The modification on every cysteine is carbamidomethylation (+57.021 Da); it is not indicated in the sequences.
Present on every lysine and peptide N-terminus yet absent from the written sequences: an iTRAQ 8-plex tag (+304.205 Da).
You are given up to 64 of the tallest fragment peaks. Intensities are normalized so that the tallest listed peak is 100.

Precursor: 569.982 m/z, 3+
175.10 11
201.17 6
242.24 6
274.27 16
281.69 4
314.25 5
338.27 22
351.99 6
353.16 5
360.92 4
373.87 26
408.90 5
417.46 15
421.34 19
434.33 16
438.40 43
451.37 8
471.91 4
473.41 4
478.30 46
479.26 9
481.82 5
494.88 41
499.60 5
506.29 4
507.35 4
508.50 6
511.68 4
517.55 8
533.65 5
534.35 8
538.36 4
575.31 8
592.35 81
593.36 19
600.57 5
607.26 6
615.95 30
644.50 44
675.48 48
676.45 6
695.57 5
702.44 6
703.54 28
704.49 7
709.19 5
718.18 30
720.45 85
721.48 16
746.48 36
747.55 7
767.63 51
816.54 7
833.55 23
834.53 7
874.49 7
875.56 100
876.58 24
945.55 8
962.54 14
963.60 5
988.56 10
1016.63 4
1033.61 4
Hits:
#1 EQLAELQNGFVR - confident
Molecular formula: C68[13C]7H122N21[15N]O23
Theoretical neutral mass: 1706.9258 Da
Cleavages seen: 10 of 11
From protein: Golgin subfamily A member 2 (Golga2, Q62839)
Observed mass: 1706.924 Da
Residues the ladder does not order: Q2-L3
Annotated peaks: 875.56 [b5]; 720.45 [y6]; 592.35 [y5]; 767.63 [b11²⁺]; 675.48 [b3]; 478.30 [y4]; 644.50 [b9²⁺]; 438.40 [b5²⁺]; 494.88 [b6²⁺]; 746.48 [b4]; 718.18 [b10²⁺]; 615.95 [b8²⁺]; 373.87 [b4²⁺]; 876.58 [b5+i]; 833.55 [y7]; 338.27 [b3²⁺]; 593.36 [y5+i]; 421.34 [y3]; 721.48 [y6+i]; 434.33 [b1]; 274.27 [y2]; 417.46 [y7²⁺]; 962.54 [y8]; 175.10 [y1]; 988.56 [b6]; 479.26 [y4+i]; 517.55 [y9²⁺]; 534.35 [a2]; 575.31 [y5-NH3]; 945.55 [y8-NH3]; 816.54 [y7-NH3]; 747.55 [b4+i]; 834.53 [y7+i]; 676.45 [b3+i]; 963.60 [y8+i]; 481.82 [y8²⁺]; 360.92 [y6²⁺]; 1033.61 [y9]; 1016.63 [y9-NH3]

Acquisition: This one is from Rattus rattus. The sample: material: INS-1E insulinoma cells; strain: INS-1E. The digesting enzyme was trypsin. Fragmentation: CID; instrument: LTQ Orbitrap Velos. Fragments were measured at unit resolution, so match them within 0.5 m/z.